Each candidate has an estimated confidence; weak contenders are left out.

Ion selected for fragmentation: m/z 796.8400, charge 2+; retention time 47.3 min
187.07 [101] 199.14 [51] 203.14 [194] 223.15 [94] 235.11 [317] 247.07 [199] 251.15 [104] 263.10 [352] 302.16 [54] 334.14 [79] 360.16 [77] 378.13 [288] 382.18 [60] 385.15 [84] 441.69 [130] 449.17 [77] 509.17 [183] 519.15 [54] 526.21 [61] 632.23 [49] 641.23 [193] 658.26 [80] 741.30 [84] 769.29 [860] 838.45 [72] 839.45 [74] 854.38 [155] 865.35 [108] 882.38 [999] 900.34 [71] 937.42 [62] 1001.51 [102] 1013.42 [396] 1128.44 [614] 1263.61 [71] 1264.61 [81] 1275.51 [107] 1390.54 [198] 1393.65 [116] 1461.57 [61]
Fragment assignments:
mz,ion
203.14,y2
251.15,b2
526.21,b4
641.23,b5
769.29,b6
385.15,b6++
882.38,b7
441.69,b7++
1013.42,b8
1128.44,b9
1275.51,b10
1390.54,b11
1461.57,b12
865.35,b7-NH3
223.15,a2
741.30,a6
854.38,a7
187.07,int DA
235.11,int DF-CO
247.07,int MD
263.10,int DF
334.14,int FDA
360.16,int LMD
378.13,int DFD
449.17,int DFDA
509.17,int MDFD
519.15,int C[Carbamidomethyl]DDQ
Peptide matches: {"HIC[Carbamidomethyl]DDQLMDFDAL": "almost certain, 99%"}
Modified residues: carbamidomethylation on C3
Error: +0.5 ppm
Bonds covered: 10 of 12
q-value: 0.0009
Source protein: NADH dehydrogenase [ubiquinone] flavoprotein 1, mitochondrial (CTHT_0040970, G0SA46)
Precursor neutral mass: 1591.665 Da
Residues whose order the peaks leave open: H1-I2, C3-D4

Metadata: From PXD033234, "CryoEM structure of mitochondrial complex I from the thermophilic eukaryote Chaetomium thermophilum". Sample source (organism): Thermochaetoides thermophila. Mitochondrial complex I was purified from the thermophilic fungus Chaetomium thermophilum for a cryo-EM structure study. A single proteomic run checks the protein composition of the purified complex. Proteins were subjected to digestion with trypsin. Peptides were fragmented with HCD and the spectra were recorded on Orbitrap Fusion Lumos.